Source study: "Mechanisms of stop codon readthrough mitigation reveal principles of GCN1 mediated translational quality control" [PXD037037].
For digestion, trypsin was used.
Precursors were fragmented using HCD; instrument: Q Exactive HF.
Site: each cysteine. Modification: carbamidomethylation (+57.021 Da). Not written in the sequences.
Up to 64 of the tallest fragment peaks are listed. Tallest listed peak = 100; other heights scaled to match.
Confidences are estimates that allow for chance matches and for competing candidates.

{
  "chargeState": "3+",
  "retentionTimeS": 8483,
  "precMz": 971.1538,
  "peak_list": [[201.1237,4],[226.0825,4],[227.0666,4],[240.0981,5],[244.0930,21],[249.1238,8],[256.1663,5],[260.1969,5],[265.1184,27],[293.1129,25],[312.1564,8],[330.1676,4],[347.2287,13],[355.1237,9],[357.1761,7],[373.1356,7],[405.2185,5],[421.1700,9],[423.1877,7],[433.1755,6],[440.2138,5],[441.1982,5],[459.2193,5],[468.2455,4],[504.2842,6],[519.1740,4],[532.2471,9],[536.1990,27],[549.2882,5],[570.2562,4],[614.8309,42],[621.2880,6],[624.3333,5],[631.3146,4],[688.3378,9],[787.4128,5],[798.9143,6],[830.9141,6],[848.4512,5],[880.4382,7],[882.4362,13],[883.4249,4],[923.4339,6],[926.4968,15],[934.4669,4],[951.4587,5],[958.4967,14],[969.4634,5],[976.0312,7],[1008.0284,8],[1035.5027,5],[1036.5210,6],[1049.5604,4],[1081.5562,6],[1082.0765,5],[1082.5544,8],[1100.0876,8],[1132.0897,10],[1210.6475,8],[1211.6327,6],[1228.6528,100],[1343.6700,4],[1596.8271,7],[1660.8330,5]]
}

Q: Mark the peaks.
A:
1228.6528 y11
614.8309 y11^2
265.1184 a2
536.1990 b4
293.1129 b2
244.0930 QD internal
926.4968 y18-CH4SO^2
958.4967 y18^2
347.2287 y3
1132.0897 y21^2
355.1237 EQD-H2O internal
421.1700 b3
312.1564 DIT-H2O internal
1100.0876 y21-CH4SO^2
1008.0284 y19^2
249.1238 TF internal
1210.6475 y11-H2O
373.1356 EQD internal
1596.8271 y15-CH4SO
357.1761 QDI internal
976.0312 y19-CH4SO^2
1211.6327 y11-NH3
830.9141 y15^2
1081.5562 y20^2
433.1755 GM[Oxidation]LD internal
798.9143 y15-CH4SO^2
549.2882 y5
256.1663 VGV internal
260.1969 y2
1660.8330 y15
201.1237 SI internal
330.1676 DIT internal
1049.5604 y20-CH4SO^2
1343.6700 y12
519.1740 b4-NH3

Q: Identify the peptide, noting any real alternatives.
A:
#1 YEQDITFVGVVGM[Oxidation]LDPPRTEVSDSIK: 0.99

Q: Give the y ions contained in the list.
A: y2, y3, y5, y11, y12, y15, y18, y19, y20 and y21.

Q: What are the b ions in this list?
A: b2, b3 and b4.

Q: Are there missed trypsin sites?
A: Missed cleavage count: 1; located after R18.